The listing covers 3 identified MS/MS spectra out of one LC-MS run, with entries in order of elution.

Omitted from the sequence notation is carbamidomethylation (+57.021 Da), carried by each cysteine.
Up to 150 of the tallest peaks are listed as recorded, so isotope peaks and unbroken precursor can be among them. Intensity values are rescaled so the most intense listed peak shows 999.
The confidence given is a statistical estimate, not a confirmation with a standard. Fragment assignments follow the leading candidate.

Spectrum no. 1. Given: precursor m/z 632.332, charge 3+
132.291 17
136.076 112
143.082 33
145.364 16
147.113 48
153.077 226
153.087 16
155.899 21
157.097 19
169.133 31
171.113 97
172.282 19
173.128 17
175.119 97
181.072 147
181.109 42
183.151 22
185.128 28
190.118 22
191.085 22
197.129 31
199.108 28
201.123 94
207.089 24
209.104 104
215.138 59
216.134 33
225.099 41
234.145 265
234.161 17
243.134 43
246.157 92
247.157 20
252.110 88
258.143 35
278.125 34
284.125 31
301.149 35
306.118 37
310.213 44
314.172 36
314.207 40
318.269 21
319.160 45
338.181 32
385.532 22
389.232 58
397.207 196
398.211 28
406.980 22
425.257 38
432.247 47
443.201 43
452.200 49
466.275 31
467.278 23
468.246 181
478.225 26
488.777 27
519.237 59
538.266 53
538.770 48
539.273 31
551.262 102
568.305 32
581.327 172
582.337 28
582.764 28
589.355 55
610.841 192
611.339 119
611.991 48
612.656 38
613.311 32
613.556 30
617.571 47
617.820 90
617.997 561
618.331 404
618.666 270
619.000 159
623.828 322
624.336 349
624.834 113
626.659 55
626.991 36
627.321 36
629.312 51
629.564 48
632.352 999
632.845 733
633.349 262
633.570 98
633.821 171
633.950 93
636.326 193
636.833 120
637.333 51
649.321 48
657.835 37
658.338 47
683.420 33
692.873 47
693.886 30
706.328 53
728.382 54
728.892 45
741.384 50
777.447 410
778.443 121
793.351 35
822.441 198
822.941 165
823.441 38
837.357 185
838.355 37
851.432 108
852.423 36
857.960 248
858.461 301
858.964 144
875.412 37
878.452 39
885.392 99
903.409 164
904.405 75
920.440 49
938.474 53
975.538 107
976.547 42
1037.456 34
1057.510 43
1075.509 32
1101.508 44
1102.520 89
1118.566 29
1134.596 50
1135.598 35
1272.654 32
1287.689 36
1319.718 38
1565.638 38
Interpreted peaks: 147.113 -> y1 +K; 234.145 -> y2 +S; 397.207 -> y3 +Y; 199.108 -> y3²⁺; 468.246 -> y4 +A; 581.327 -> y5 +I; 777.447 -> y7 +PV; 389.232 -> y7²⁺; 975.538 -> y9 +PT; 1287.689 -> y13; 822.441 -> y16²⁺ +AER; 857.960 -> y17²⁺ +A; 181.072 -> b1 +[Carbamyl]-H; 252.110 -> b2 +A; 920.440 -> b9; 657.835 -> b13²⁺; 216.134 -> y2-H2O; 903.409 -> b9-NH3; 452.200 -> b9-NH3²⁺; 1101.508 -> b11-NH3; 551.262 -> b11-NH3²⁺; 649.321 -> b13-NH3²⁺; 741.384 -> b15-NH3²⁺; 153.077 -> a1; 626.659 -> prec-NH3³⁺; 310.213 -> internal PVI; 136.076 -> Y immonium; 398.211 -> y3+i; 626.991 -> prec-NH3³⁺+i; 627.321 -> prec-NH3³⁺+2i; 658.338 -> b13²⁺+i; 822.941 -> y16²⁺+i; 823.441 -> y16²⁺+2i; 858.461 -> y17²⁺+i; 858.964 -> y17²⁺+2i; 904.405 -> b9-NH3+i; 976.547 -> y9+i
Proposed peptide: [Carbamyl]-HAAERPGGTPTPVIAYSK
Conf.: 0.99
Close rivals: none found
PTMs: carbamylation on the N-terminus | Elemental formula: C83H131N25O26 | Cleavages seen: 10 of 17 | Precursor neutral mass: 1893.974 Da | Residues the ladder does not order: A3-R5, P6-T9, P10-T11, P12-V13

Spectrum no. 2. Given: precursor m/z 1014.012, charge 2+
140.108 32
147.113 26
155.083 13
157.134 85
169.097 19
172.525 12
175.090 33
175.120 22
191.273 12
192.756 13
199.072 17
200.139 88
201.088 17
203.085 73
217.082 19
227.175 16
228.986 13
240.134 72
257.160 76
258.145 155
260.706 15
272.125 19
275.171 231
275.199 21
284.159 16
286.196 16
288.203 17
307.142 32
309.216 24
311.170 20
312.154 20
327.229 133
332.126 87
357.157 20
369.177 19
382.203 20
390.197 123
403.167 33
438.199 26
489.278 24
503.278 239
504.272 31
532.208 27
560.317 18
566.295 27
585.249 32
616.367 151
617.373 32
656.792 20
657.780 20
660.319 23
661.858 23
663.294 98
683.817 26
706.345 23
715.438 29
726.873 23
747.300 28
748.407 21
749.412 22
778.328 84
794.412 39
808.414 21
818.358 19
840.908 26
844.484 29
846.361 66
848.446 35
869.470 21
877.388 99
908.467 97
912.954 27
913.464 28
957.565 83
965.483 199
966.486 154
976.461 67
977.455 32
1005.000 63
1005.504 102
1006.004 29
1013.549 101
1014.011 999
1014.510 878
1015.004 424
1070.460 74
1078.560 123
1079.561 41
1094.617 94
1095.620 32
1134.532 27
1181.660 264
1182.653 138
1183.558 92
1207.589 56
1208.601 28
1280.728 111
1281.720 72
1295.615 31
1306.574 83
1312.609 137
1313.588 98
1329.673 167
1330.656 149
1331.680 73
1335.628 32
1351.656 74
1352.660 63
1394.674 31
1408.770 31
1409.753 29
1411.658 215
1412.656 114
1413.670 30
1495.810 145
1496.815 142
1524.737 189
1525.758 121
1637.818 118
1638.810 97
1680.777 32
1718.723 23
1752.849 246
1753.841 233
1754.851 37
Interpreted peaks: 147.113 -> y1 +K; 275.171 -> y2 +Q; 390.197 -> y3 +D; 503.278 -> y4 +L; 616.367 -> y5 +I; 715.438 -> y6 +V; 844.484 -> y7 +E; 957.565 -> y8 +L; 1094.617 -> y9 +H; 1181.660 -> y10 +S; 1280.728 -> y11 +V; 1408.770 -> y12 +Q; 1495.810 -> y13 +S; 748.407 -> y13²⁺; 848.446 -> y15²⁺ +AE; 912.954 -> y16²⁺ +E; 203.085 -> b2 +MA; 332.126 -> b3 +E; 403.167 -> b4 +A; 532.208 -> b5 +E; 747.300 -> b7 +SQ; 846.361 -> b8 +V; 1070.460 -> b10 +SH; 1183.558 -> b11 +L; 1312.609 -> b12 +E; 656.792 -> b12²⁺; 1411.658 -> b13 +V; 1524.737 -> b14 +I; 1637.818 -> b15 +L; 1752.849 -> b16 +D; 257.160 -> y2-H2O; 258.145 -> y2-NH3; 175.090 -> a2; 1005.000 -> prec-H2O²⁺; 1005.504 -> prec-NH3²⁺; 1014.011 -> prec²⁺; 199.072 -> internal ES-H2O; 201.088 -> internal AE; 217.082 -> internal ES; 227.175 -> internal IL; 272.125 -> internal AEA; 617.373 -> y5+i; 1006.004 -> prec-NH3²⁺+i; 1014.510 -> prec²⁺+i; 1015.004 -> prec²⁺+2i; 1095.620 -> y9+i; 1182.653 -> y10+i; 1412.656 -> b13+i; 1413.670 -> b13+2i; 1496.815 -> y13+i; 1638.810 -> b15+i; 1753.841 -> b16+i; 1754.851 -> b16+2i
Proposed peptide: MAEAESQVSHLEVILDQK
Conf.: 0.99
Close rivals: none found
PTMs: none | Elemental formula: C86H143N23O31S | Cleavages seen: 16 of 17 | Precursor neutral mass: 2026.009 Da | Residues the ladder does not order: M1-A2

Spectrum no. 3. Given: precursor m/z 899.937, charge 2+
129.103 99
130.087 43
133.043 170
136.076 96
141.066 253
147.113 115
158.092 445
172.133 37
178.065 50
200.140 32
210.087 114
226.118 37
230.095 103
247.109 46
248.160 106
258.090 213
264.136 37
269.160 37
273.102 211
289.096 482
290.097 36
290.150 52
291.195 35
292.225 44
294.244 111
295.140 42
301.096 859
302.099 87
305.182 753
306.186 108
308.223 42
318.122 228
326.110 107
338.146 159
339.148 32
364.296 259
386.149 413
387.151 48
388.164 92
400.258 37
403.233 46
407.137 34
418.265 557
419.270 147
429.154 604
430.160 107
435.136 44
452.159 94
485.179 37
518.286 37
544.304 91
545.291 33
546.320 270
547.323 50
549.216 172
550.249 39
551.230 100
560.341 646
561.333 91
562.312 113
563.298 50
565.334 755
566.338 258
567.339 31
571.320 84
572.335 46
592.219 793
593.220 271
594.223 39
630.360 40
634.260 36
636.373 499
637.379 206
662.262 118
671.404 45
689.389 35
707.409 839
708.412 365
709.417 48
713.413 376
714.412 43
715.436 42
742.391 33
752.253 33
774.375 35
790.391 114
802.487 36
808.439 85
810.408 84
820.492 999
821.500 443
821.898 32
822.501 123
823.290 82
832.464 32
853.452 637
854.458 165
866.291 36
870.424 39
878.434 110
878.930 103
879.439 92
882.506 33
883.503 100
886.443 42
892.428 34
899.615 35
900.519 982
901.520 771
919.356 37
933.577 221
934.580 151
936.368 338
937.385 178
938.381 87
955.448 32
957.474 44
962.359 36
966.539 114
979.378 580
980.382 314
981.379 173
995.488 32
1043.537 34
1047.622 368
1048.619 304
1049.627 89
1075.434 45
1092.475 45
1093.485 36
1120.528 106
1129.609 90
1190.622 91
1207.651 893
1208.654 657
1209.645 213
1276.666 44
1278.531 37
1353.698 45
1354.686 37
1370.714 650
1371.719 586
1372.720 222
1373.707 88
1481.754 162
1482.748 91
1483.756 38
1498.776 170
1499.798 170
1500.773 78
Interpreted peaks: 147.113 -> y1 +K; 248.160 -> y2 +T; 305.182 -> y3 +G; 418.265 -> y4 +I; 565.334 -> y5 +F; 636.373 -> y6 +A; 707.409 -> y7 +A; 820.492 -> y8 +I; 933.577 -> y9 +I; 1047.622 -> y10 +N; 1207.651 -> y11 +C; 1370.714 -> y12 +Y; 1498.776 -> y13 +Q; 141.066 -> b1 +[Carbamyl]-P; 301.096 -> b2 +C; 429.154 -> b3 +Q; 592.219 -> b4 +Y; 752.253 -> b5 +C; 866.291 -> b6 +N; 979.378 -> b7 +I; 129.103 -> y1-H2O; 130.087 -> y1-NH3; 400.258 -> y4-H2O; 802.487 -> y8-H2O; 1190.622 -> y11-NH3; 1353.698 -> y12-NH3; 1481.754 -> y13-NH3; 962.359 -> b7-NH3; 1075.434 -> b8-NH3; 273.102 -> a2; 289.096 -> internal CQ; 290.150 -> internal AAF; 388.164 -> internal CNI; 403.233 -> internal IAAF; 452.159 -> internal CQY; 551.230 -> internal YCNI; 133.043 -> C(cam) immonium; 136.076 -> Y immonium; 290.097 -> internal CQ+i; 302.099 -> b2+i; 306.186 -> y3+i; 419.270 -> y4+i; 430.160 -> b3+i; 566.338 -> y5+i; 567.339 -> y5+2i; 593.220 -> b4+i; 594.223 -> b4+2i; 637.379 -> y6+i; 708.412 -> y7+i; 709.417 -> y7+2i; 821.500 -> y8+i; 822.501 -> y8+2i; 934.580 -> y9+i; 980.382 -> b7+i; 981.379 -> b7+2i; 1048.619 -> y10+i; 1049.627 -> y10+2i; 1208.654 -> y11+i; 1371.719 -> y12+i; 1372.720 -> y12+2i; 1482.748 -> y13-NH3+i; 1483.756 -> y13-NH3+2i
Proposed peptide: [Carbamyl]-PCQYCNIIAAFIGTK
Conf.: 0.99
Close rivals: none found
PTMs: carbamylation on the N-terminus | Elemental formula: C79H123N21O23S2 | Cleavages seen: 14 of 14 | Precursor neutral mass: 1797.859 Da | Residues the ladder does not order: none

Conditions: The sample was taken from Homo sapiens. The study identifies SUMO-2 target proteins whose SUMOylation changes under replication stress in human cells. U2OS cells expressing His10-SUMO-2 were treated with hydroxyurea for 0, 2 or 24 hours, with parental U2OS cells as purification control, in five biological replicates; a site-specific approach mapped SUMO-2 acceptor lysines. Conditions of this sample: strain: U2OS; treatment: hydroxyurea; time: 24 h; extract: His10-SUMO-2 conjugate purification (denaturing). The proteins had been digested by trypsin. How were the ions fragmented? By HCD.